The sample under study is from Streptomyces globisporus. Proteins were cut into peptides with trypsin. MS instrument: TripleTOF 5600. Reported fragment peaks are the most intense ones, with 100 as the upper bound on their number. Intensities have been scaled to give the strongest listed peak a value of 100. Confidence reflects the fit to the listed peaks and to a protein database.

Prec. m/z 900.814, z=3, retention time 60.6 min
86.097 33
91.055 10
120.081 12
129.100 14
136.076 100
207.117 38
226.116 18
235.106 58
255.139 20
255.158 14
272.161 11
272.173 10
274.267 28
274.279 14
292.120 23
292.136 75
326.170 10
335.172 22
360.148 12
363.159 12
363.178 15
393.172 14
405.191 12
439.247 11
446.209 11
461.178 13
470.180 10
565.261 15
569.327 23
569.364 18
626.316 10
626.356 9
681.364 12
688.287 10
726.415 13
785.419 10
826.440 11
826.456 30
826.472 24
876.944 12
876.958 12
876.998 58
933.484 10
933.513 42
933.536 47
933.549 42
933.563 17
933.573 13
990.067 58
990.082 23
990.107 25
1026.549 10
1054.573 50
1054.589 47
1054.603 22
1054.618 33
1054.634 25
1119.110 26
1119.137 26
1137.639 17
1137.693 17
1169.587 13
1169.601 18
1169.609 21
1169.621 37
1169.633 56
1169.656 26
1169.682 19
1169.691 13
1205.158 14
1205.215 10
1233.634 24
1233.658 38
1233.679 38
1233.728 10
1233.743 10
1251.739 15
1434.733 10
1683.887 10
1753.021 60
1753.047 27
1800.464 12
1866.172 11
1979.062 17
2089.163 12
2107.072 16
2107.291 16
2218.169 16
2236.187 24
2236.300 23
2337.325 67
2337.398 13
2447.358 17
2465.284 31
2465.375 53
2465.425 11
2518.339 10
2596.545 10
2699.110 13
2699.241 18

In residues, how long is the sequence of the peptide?
25 residues.

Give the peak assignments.
y2	272.173
y6	626.356
y10	1137.693
y13++	726.415
y15++	826.456
y16++	876.998
y17++	933.536
y18++	990.067
y19++	1054.589
y20++	1119.110
y21++	1169.633
y22++	1205.158
y23++	1233.658
b2	235.106
b5-H2O	446.209
imm(L/I)	86.097
imm(Y)	136.076

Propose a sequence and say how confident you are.
1) YAGATEELLTSLQADLERLPGISPR (confidence 0.99)

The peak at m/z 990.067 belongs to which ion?
m/z 990.067 is y18++: the last 18 residues (LLTSLQADLERLPGISPR), charge 2+.

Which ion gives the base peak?
m/z 136.076 corresponds to imm(Y), i.e. the immonium ion of tyrosine.